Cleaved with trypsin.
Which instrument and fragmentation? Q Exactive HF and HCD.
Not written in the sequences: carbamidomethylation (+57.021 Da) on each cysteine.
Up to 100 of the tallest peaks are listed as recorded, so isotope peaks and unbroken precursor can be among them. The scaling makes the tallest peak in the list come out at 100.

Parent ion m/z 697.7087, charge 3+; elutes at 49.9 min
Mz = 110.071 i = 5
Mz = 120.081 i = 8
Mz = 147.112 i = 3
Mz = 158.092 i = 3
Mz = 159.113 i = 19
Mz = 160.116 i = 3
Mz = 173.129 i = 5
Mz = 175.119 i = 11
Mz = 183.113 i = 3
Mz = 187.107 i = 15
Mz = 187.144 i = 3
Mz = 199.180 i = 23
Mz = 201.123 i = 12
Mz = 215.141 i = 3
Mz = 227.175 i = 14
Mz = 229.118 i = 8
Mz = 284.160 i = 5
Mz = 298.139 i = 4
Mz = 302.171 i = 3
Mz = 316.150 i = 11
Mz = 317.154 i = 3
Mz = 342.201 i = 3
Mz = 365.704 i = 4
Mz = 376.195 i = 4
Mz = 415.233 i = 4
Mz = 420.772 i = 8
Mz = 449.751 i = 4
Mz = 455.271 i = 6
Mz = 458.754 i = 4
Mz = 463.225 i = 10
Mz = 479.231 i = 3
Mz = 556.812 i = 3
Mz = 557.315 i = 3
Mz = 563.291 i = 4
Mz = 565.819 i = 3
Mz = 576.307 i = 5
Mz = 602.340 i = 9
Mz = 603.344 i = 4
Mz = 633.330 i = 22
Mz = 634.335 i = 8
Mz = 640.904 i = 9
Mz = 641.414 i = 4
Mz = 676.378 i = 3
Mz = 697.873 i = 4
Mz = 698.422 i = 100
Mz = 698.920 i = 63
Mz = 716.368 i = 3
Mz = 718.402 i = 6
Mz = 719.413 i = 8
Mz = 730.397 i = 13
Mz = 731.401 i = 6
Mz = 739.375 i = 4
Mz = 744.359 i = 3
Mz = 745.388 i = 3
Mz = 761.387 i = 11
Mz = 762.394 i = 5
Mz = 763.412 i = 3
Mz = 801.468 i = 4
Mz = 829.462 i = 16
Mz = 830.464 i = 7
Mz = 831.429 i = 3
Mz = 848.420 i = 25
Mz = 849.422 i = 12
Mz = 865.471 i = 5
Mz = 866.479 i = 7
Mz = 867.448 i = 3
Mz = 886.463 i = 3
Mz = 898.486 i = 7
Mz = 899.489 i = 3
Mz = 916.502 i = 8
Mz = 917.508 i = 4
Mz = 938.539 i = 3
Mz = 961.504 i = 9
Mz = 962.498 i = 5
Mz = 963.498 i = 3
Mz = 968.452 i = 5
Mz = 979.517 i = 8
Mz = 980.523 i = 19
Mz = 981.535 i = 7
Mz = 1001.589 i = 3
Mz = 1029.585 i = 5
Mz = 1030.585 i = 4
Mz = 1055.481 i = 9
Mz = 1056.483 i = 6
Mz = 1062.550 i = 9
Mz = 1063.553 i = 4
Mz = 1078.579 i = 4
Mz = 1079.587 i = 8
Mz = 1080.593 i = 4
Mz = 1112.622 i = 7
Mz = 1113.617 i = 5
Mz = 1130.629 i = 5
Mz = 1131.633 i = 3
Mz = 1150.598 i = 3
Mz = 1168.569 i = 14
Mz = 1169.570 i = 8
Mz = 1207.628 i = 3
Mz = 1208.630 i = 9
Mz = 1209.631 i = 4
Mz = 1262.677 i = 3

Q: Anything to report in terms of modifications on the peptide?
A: Nope.

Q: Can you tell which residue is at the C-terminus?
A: R = arginine.

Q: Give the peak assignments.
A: 120.081: imm. F; 158.092: y1-17; 159.113: internal VS-28; 160.116: internal VS-28 M+1; 173.129: internal SL-28; 175.119: y1; 183.113: internal SL-18; 187.107: internal VS; 201.123: internal SL; 284.160: internal SLT-18; 302.171: internal SLT; 365.704: b6(2+); 376.195: y4; 415.233: b7(2+); 449.751: b8-18(2+); 455.271: b4; 458.754: b8(2+); 463.225: y5; 556.812: b10-18(2+); 557.315: b10-18(2+) M+1; 565.819: b10(2+); 576.307: y6; 602.340: b5; 603.344: b5 M+1; 633.330: y7; 634.335: y7 M+1; 730.397: b6; 731.401: b6 M+1; 744.359: y8-17; 761.387: y8; 762.394: y8 M+1; 801.468: a7; 829.462: b7; 830.464: b7 M+1; 848.420: y9; 849.422: y9 M+1; 866.479: y17-18(2+); 898.486: b8-18; 899.489: b8-18 M+1; 916.502: b8; 917.508: b8 M+1; 961.504: y10; 1001.589: a9; 1029.585: b9; 1030.585: b9 M+1; 1062.550: y11; 1063.553: y11 M+1; 1112.622: b10-18; 1113.617: b10-18 M+1; 1130.629: b10; 1131.633: b10 M+1; 1262.677: y13

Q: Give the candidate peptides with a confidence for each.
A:
1. RGQLFQVSLTLSQGLSSGGR (fairly confident, 90%)

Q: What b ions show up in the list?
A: b4, b5, b6, b7, b8, b9 and b10.

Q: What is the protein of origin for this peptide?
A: Protein-glutamine gamma-glutamyltransferase E (TGM3, A6QP57), residues 32 to 51.

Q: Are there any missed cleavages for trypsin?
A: 1 left uncut: after R1.